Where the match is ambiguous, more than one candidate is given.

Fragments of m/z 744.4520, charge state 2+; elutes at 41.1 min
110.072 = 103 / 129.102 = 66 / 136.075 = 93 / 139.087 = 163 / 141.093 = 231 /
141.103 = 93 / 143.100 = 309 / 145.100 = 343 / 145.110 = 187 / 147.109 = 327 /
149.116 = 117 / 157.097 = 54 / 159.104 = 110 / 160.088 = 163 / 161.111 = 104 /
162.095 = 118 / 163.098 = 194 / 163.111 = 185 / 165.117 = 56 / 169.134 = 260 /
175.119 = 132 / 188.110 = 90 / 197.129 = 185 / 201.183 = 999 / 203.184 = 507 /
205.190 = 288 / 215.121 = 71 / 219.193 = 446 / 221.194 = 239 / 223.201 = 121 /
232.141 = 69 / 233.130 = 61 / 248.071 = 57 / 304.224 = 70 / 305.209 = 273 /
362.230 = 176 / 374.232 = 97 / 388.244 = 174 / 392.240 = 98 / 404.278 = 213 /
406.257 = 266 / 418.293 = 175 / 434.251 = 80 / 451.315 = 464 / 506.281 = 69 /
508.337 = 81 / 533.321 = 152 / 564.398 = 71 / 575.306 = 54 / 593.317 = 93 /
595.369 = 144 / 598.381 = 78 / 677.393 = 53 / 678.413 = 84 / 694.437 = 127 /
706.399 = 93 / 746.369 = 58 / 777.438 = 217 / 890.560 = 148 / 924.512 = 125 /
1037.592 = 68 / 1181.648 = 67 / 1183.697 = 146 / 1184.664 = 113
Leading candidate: (+304.21)-SNSLAFIK(+304.21)
Assignment confidence: 90%
Other contenders: none found
Formula: C54[13C]14H114N16[15N]2O18 | Error: -5.0 ppm | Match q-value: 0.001 | Source protein: Cytoplasmic dynein 1 heavy chain 1 (DYNC1H1, Q14204) | Position in protein: 113-120 | Taxon: Homo sapiens | Neutral mass: 1486.889 Da
Matched peaks: {"305.209": "whole tag", "392.240": "b1", "451.315": "y1", "506.281": "b2", "564.398": "y2", "575.306": "b3-H2O", "593.317": "b3", "694.437": "y3-NH3", "706.399": "b4", "777.438": "b5", "924.512": "b6", "1037.592": "b7"}

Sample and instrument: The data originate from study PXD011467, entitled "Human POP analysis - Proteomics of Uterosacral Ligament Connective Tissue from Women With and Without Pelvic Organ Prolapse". Material from Homo sapiens was analysed. Sample details: material: uterosacral ligament connective tissue. The protein sample was treated with trypsin for digestion. MS used: Q Exactive.